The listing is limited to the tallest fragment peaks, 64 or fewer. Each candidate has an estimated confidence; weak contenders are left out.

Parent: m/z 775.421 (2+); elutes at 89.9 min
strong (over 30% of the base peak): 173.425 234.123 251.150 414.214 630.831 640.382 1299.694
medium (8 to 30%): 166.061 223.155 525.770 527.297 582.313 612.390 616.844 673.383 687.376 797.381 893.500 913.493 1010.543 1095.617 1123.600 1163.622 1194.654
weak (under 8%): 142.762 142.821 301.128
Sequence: LHYLLLHTDGPLAS
Match probability: 99%
Mods: none; Formula: C72H112N18O20; Specificity: one end was not made by the enzyme
Peak identities: b2 = 251.150, b3 = 414.214, y12 = 1299.694, b5 = 640.382, a2 = 223.155, b10^2 = 582.313, y8 = 797.381, b12^2 = 687.376, b4 = 527.297, b10 = 1163.622, a5 = 612.390, int HY = 301.128

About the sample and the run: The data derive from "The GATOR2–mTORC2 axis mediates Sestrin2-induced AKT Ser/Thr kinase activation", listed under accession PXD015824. Sampled organism(s): Homo sapiens. Recorded for this sample: strain: HepG2; material: cell lysate; extract: anti-Flag pull-down; time: 24 h after adenovirus. The protease here was trypsin. Fragment spectra were generated by HCD and measured on Orbitrap Fusion.